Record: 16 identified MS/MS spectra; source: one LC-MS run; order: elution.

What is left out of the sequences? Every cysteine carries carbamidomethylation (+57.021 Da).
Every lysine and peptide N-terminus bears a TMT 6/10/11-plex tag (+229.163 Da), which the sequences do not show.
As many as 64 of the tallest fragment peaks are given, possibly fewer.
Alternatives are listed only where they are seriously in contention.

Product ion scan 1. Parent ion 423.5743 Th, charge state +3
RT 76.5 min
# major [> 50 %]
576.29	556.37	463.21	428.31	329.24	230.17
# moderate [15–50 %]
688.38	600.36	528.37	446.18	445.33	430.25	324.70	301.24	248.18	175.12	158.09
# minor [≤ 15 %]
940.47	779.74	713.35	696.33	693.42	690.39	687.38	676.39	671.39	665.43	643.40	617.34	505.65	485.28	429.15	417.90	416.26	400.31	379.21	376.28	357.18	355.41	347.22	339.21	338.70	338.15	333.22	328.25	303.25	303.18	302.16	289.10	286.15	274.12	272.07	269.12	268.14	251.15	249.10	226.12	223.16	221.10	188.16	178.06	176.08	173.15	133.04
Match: VVQHLCQR [99%]
Matched intensity: 75%; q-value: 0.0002
Peak labels:
175.12,y1
303.18,y2
463.21,y3
576.29,y4
713.35,y5
357.18,y5(2+)
940.47,y7
329.24,b1
428.31,b2
556.37,b3
693.42,b4
347.22,b4(2+)
158.09,y1-NH3
286.15,y2-NH3
446.18,y3-NH3
696.33,y5-NH3
676.39,b4-NH3
338.70,b4-NH3(2+)
301.24,a1
400.31,a2
528.37,a3
665.43,a4
417.90,precursor-NH3(3+)
223.16,internal HL-CO
251.15,internal HL
274.12,internal LC
289.10,internal CQ
379.21,internal QHL
133.04,imm C(cam)
230.17,whole tag

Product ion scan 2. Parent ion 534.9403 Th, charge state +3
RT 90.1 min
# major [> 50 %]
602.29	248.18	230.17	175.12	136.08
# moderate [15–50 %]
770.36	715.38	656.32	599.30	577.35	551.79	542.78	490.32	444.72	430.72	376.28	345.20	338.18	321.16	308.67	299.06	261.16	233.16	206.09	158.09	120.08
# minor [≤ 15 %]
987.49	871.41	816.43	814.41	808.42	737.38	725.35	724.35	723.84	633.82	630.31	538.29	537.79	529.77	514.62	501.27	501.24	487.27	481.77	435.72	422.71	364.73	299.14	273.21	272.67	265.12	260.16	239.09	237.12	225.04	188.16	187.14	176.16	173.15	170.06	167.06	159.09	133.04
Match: DRDGNTLTYYR [99%]
Matched intensity: 53%; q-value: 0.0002
Peak labels:
175.12,y1
338.18,y2
501.24,y3
602.29,y4
715.38,y5
816.43,y6
987.49,y8
345.20,b1
308.67,b3(2+)
444.72,b6(2+)
501.27,b7(2+)
551.79,b8(2+)
158.09,y1-NH3
321.16,y2-NH3
599.30,b3-NH3
656.32,b4-NH3
770.36,b5-NH3
871.41,b6-NH3
435.72,b6-H2O(2+)
542.78,b8-H2O(2+)
237.12,internal TY-CO
265.12,internal TY
136.08,imm Y
230.17,whole tag

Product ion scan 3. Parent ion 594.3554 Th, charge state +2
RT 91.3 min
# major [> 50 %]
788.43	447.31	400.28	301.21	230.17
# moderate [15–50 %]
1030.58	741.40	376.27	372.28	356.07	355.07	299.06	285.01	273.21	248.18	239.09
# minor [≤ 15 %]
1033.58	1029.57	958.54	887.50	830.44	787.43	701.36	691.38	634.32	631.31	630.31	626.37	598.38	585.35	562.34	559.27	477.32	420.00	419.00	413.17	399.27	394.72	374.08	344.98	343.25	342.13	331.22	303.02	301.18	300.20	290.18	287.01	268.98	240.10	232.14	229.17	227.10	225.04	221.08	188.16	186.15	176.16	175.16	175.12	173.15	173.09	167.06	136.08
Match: AVPEDAK [99%]
Matched intensity: 64%; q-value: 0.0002
Peak labels:
376.27,y1
447.31,y2
562.34,y3
691.38,y4
788.43,y5
394.72,y5(2+)
887.50,y6
301.21,b1
400.28,b2
626.37,b4
741.40,b5
273.21,a1
372.28,a2
598.38,a4
585.35,precursor-H2O(2+)
227.10,internal PE
342.13,internal PED
413.17,internal PEDA
230.17,whole tag

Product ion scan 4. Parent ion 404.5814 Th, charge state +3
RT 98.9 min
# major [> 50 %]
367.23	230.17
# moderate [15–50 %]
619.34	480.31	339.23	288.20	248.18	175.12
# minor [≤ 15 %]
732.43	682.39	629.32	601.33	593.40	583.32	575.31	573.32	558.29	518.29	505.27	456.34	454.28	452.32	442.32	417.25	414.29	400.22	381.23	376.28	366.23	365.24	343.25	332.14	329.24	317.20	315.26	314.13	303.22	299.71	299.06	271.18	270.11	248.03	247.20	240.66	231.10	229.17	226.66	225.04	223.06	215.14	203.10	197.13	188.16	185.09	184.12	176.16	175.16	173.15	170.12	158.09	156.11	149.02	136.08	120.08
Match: HILTTELR [99%]
Matched intensity: 73%; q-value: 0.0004
Peak labels:
175.12,y1
288.20,y2
417.25,y3
518.29,y4
619.34,y5
732.43,y6
367.23,b1
184.12,b1(2+)
480.31,b2
240.66,b2(2+)
593.40,b3
158.09,y1-NH3
271.18,y2-NH3
400.22,y3-NH3
601.33,y5-H2O
339.23,a1
452.32,a2
185.09,internal TT-H2O
197.13,internal LT-H2O
203.10,internal TT
215.14,internal LT
231.10,internal TE
314.13,internal TTE-H2O
332.14,internal TTE
230.17,whole tag

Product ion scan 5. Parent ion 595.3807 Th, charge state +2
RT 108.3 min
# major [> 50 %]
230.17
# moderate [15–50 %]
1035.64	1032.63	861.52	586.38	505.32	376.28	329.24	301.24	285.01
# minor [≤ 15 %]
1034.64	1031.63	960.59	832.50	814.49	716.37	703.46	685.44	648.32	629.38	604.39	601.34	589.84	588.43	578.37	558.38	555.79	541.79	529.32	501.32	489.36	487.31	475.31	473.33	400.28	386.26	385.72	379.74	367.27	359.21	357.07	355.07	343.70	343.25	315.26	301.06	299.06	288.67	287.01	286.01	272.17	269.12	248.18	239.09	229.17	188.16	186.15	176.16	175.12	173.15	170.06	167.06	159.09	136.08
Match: VGTVVEK [99%]
Matched intensity: 43%; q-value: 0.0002
Peak labels:
376.28,y1
505.32,y2
604.39,y3
703.46,y4
861.52,y6
329.24,b1
386.26,b2
487.31,b3
586.38,b4
685.44,b5
814.49,b6
301.24,a1
558.38,a4
230.17,whole tag

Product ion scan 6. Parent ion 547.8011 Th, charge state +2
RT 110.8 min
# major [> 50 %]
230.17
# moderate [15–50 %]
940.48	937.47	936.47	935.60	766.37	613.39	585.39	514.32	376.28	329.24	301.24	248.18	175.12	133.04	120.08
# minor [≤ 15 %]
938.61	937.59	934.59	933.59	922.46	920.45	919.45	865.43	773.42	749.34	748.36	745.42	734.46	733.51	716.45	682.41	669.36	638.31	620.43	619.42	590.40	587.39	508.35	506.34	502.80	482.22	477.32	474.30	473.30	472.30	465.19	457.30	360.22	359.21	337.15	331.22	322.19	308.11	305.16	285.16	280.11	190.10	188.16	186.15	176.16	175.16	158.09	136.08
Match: VQGVCFR [99%]
Matched intensity: 52%; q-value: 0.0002
Peak labels:
175.12,y1
322.19,y2
482.22,y3
638.31,y5
766.37,y6
329.24,b1
457.30,b2
514.32,b3
613.39,b4
773.42,b5
158.09,y1-NH3
305.16,y2-NH3
465.19,y3-NH3
749.34,y6-NH3
301.24,a1
585.39,a4
745.42,a5
285.16,internal QGV
120.08,imm F
133.04,imm C(cam)
230.17,whole tag

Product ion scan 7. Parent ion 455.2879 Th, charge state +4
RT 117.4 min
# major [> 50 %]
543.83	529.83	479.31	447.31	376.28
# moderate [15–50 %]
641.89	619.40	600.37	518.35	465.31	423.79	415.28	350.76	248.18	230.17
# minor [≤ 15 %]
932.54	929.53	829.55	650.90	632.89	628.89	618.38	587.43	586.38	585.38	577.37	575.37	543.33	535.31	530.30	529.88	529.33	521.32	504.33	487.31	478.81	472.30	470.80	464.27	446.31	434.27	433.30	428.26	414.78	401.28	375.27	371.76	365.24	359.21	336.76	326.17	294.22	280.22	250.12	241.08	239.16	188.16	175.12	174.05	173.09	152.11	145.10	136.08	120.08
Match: KIEQELTAAK [99%]
Matched intensity: 64%; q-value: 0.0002
Peak labels:
376.28,y1
447.31,y2
518.35,y3
619.40,y4
587.43,b1
294.22,b1(2+)
350.76,b2(2+)
829.55,b3
415.28,b3(2+)
479.31,b4(2+)
543.83,b5(2+)
600.37,b6(2+)
650.90,b7(2+)
470.80,b4-NH3(2+)
535.31,b5-NH3(2+)
641.89,b7-H2O(2+)
145.10,internal TA-CO
173.09,internal TA
230.17,whole tag

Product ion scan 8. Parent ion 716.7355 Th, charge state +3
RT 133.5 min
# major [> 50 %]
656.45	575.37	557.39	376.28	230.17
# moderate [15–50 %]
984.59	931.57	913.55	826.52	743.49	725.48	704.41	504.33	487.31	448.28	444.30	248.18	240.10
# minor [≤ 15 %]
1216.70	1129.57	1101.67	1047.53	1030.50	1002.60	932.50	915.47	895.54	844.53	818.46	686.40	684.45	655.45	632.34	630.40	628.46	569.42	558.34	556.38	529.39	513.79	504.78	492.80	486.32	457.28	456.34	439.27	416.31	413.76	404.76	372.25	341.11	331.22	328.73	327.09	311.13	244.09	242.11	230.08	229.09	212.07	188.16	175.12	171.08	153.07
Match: TLLVSTSAVDNNEAQK [99%]
Matched intensity: 78%; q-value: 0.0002
Peak labels:
376.28,y1
504.33,y2
575.37,y3
704.41,y4
818.46,y5
932.50,y6
1047.53,y7
331.22,b1
444.30,b2
557.39,b3
656.45,b4
743.49,b5
844.53,b6
931.57,b7
1002.60,b8
1101.67,b9
1216.70,b10
486.32,y2-H2O
487.31,y2-NH3
558.34,y3-NH3
686.40,y4-H2O
915.47,y6-NH3
1030.50,y7-NH3
1129.57,y8-NH3
725.48,b5-H2O
826.52,b6-H2O
913.55,b7-H2O
984.59,b8-H2O
416.31,a2
529.39,a3
628.46,a4
229.09,internal NN
230.08,internal DN
244.09,internal NE
230.17,whole tag

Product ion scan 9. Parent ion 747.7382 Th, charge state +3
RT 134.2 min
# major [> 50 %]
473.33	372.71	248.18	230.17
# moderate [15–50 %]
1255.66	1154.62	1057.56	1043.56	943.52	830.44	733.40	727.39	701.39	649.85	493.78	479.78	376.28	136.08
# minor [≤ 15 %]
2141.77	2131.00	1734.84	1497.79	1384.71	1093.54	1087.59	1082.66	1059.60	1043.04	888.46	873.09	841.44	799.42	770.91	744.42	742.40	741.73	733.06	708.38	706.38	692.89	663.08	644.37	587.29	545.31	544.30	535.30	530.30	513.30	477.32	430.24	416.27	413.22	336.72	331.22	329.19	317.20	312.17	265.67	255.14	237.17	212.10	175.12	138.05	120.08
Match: GSRVDIETPNLEGTLTGPR [99%]
Matched intensity: 58%; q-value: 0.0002
Peak labels:
175.12,y1
329.19,y3
430.24,y4
644.37,y6
701.39,y7
830.44,y8
943.52,y9
1057.56,y10
1154.62,y11
1255.66,y12
1384.71,y13
1497.79,y14
265.67,b3(2+)
744.42,b5
372.71,b5(2+)
493.78,b7(2+)
1087.59,b8
544.30,b8(2+)
649.85,b10(2+)
770.91,b12(2+)
799.42,b13(2+)
255.14,y2-NH3
312.17,y3-NH3
413.22,y4-NH3
513.30,b3-NH3
727.39,b5-NH3
535.30,b8-H2O(2+)
841.44,b14-NH3(2+)
1059.60,a8
741.73,precursor-H2O(3+)
212.10,internal PN
230.17,whole tag

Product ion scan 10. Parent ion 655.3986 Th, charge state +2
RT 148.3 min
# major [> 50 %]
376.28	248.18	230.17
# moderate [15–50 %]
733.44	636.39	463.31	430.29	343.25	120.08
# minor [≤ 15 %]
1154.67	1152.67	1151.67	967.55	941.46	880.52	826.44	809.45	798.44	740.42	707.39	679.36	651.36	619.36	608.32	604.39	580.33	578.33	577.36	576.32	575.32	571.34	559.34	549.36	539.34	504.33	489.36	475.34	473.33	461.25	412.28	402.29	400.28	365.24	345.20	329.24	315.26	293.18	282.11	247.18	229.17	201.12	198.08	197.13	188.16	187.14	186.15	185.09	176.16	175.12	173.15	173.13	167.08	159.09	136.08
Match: LSFPPYK [98%]
Matched intensity: 58%; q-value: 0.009
Peak labels:
376.28,y1
539.34,y2
636.39,y3
733.44,y4
880.52,y5
967.55,y6
343.25,b1
430.29,b2
577.36,b3
619.36,y3-NH3
412.28,b2-H2O
559.34,b3-H2O
315.26,a1
402.29,a2
549.36,a3
120.08,imm F
136.08,imm Y
230.17,whole tag

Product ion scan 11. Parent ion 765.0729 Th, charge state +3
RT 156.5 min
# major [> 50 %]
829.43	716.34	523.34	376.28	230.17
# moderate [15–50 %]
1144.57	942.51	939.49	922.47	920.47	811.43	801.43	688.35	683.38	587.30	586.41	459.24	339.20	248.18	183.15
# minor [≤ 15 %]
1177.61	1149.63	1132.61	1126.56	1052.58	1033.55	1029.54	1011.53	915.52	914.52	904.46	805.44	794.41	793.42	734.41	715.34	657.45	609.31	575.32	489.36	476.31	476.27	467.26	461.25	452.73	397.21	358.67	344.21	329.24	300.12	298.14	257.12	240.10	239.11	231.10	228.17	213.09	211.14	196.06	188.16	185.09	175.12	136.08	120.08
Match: NDQELISDPLQQCFK [90%]
Matched intensity: 80%; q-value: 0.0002
Peak labels:
376.28,y1
523.34,y2
683.38,y3
811.43,y4
939.49,y5
1052.58,y6
1149.63,y7
575.32,y7(2+)
344.21,b1
459.24,b2
587.30,b3
716.34,b4
829.43,b5
942.51,b6
1029.54,b7
1144.57,b8
793.42,y4-H2O
794.41,y4-NH3
922.47,y5-NH3
1132.61,y7-NH3
1011.53,b7-H2O
1126.56,b8-H2O
688.35,a4
801.43,a5
914.52,a6
183.15,internal PL-CO
185.09,internal DP-CO
211.14,internal PL
213.09,internal DP
257.12,internal QQ
300.12,internal SDP
339.20,internal PLQ
467.26,internal PLQQ
120.08,imm F
230.17,whole tag
915.52,a6 iso1

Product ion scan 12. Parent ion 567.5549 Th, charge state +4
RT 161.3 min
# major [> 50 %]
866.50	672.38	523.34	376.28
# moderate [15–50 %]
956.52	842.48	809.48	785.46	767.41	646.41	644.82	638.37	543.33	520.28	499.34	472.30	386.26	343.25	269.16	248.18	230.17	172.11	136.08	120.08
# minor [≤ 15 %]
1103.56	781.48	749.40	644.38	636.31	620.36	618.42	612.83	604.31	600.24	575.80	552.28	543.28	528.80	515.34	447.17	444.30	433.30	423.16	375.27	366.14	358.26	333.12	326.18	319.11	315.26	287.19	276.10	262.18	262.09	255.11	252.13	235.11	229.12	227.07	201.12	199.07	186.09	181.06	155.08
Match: LEAELGNM(+15.99)QGLVEDFK [99%]
Matched intensity: 60%; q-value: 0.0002
Peak labels:
376.28,y1
523.34,y2
262.18,y2(2+)
638.37,y3
767.41,y4
343.25,b1
472.30,b2
543.33,b3
672.38,b4
785.46,b5
842.48,b6
956.52,b7
1103.56,b8
358.26,y1-H2O
620.36,y3-H2O
749.40,y4-H2O
315.26,a1
444.30,a2
515.34,a3
644.38,a4
186.09,internal QG
201.12,internal VE-CO
229.12,internal VE
262.09,internal NM(+15.99)
276.10,internal M(+15.99)Q
319.11,internal GNM(+15.99)
333.12,internal M(+15.99)QG
447.17,internal GNM(+15.99)Q
120.08,imm F
230.17,whole tag

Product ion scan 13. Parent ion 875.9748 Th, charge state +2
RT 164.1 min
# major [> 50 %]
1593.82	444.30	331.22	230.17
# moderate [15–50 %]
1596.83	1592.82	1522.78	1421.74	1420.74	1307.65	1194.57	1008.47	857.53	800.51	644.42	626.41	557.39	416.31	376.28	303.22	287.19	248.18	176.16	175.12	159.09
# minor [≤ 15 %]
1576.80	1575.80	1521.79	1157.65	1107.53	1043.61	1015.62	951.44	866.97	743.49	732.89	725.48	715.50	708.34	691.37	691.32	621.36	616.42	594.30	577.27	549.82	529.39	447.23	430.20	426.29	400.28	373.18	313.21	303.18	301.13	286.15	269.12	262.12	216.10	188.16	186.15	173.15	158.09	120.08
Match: TLLSVGGWNFGSQR [99%]
Matched intensity: 73%; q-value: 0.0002
Peak labels:
175.12,y1
303.18,y2
447.23,y4
594.30,y5
708.34,y6
951.44,y8
1008.47,y9
1107.53,y10
1194.57,y11
1307.65,y12
1420.74,y13
331.22,b1
444.30,b2
557.39,b3
644.42,b4
743.49,b5
800.51,b6
857.53,b7
1043.61,b8
1157.65,b9
158.09,y1-NH3
286.15,y2-NH3
373.18,y3-NH3
430.20,y4-NH3
577.27,y5-NH3
691.32,y6-NH3
426.29,b2-H2O
626.41,b4-H2O
725.48,b5-H2O
303.22,a1
416.31,a2
529.39,a3
616.42,a4
715.50,a5
1015.62,a8
866.97,precursor-H2O(2+)
216.10,internal SQ
262.12,internal NF
301.13,internal WN
120.08,imm F
159.09,imm W
230.17,whole tag
1421.74,y13 iso1

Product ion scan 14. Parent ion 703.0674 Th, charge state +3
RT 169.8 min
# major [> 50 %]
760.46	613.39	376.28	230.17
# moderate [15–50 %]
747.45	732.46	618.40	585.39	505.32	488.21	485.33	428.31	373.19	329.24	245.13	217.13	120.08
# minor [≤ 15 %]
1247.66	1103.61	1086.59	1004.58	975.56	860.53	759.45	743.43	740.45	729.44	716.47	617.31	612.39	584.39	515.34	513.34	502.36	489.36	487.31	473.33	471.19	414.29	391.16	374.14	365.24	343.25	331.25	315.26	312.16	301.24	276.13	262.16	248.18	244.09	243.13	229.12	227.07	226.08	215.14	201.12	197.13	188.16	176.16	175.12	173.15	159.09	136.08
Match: VVGQFPFQDIELEK [99%]
Matched intensity: 85%; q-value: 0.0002
Peak labels:
376.28,y1
505.32,y2
618.40,y3
747.45,y4
860.53,y5
975.56,y6
1103.61,y7
329.24,b1
428.31,b2
485.33,b3
613.39,b4
760.46,b5
1004.58,b7
1247.66,b9
487.31,y2-H2O
729.44,y4-H2O
1086.59,y7-NH3
743.43,b5-NH3
301.24,a1
585.39,a4
732.46,a5
201.12,internal DI-CO
215.14,internal IE-CO
217.13,internal FP-CO
229.12,internal DI
243.13,internal IE
244.09,internal QD
245.13,internal FP
276.13,internal QF
373.19,internal QFP
391.16,internal FQD
488.21,internal PFQD
120.08,imm F
230.17,whole tag

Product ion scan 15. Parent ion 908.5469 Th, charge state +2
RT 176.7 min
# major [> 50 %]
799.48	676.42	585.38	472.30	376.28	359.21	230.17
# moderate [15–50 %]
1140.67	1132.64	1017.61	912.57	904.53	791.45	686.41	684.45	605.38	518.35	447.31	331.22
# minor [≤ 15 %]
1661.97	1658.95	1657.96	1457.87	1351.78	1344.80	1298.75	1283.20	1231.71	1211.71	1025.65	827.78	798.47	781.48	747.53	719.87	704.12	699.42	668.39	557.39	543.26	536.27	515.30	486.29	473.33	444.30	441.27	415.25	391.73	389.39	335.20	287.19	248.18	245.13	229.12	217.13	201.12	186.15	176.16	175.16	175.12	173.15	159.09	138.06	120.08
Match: ELLVDLIDASAAK [99%]
Matched intensity: 82%; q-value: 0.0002
Peak labels:
376.28,y1
447.31,y2
518.35,y3
605.38,y4
676.42,y5
791.45,y6
904.53,y7
1017.61,y8
1132.64,y9
1231.71,y10
1344.80,y11
1457.87,y12
359.21,b1
472.30,b2
585.38,b3
684.45,b4
799.48,b5
912.57,b6
1025.65,b7
1140.67,b8
1211.71,b9
1298.75,b10
1351.78,b11-H2O
331.22,a1
444.30,a2
557.39,a3
201.12,internal DL-CO
229.12,internal DL
441.27,internal LLVD
230.17,whole tag

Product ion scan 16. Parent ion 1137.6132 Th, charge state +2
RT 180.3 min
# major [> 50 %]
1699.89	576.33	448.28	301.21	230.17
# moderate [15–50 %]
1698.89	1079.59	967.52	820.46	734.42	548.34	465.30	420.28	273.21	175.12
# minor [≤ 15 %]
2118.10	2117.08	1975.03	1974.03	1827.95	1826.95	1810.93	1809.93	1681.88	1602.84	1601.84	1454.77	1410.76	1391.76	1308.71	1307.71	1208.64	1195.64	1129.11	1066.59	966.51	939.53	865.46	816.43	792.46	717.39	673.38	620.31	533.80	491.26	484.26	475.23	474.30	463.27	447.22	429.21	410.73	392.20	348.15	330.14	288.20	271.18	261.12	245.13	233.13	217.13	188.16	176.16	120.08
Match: AFQPFFVELTMPYSVIR [99%]
Matched intensity: 90%; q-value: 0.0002
Peak labels:
175.12,y1
288.20,y2
474.30,y4
734.42,y6
865.46,y7
966.51,y8
1079.59,y9
1208.64,y10
1307.71,y11
1454.77,y12
1601.84,y13
1698.89,y14
1826.95,y15
1974.03,y16
301.21,b1
448.28,b2
576.33,b3
673.38,b4
820.46,b5
967.52,b6
1066.59,b7
1195.64,b8
1308.71,b9
271.18,y2-NH3
717.39,y6-NH3
1681.88,y14-NH3
1809.93,y15-NH3
1391.76,b10-H2O
273.21,a1
420.28,a2
548.34,a3
792.46,a5
939.53,a6
1129.11,precursor-NH3(2+)
217.13,internal PF-CO
233.13,internal PY-CO
245.13,internal PF
261.12,internal PY
330.14,internal PYS-H2O
348.15,internal PYS
392.20,internal PFF
447.22,internal PYSV
491.26,internal PFFV
620.31,internal PFFVE
120.08,imm F
230.17,whole tag
1602.84,y13 iso1
1699.89,y14 iso1
1810.93,y15-NH3 iso1
1827.95,y15 iso1
1975.03,y16 iso1

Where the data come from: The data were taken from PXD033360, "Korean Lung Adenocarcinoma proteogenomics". Organism: Homo sapiens. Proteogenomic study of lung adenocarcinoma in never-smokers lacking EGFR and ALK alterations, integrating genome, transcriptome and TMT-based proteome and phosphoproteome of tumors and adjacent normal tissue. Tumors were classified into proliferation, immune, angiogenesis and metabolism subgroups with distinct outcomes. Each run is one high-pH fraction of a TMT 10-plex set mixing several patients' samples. Sample details: material: lung tissue; clinical group: never-smoker lung adenocarcinoma without EGFR or ALK alteration; extract: tryptic peptides, high-pH reversed-phase fraction, global proteome; fraction: 4. The digesting enzyme was trypsin. Peptides were fragmented with HCD and the spectra were recorded on Q Exactive.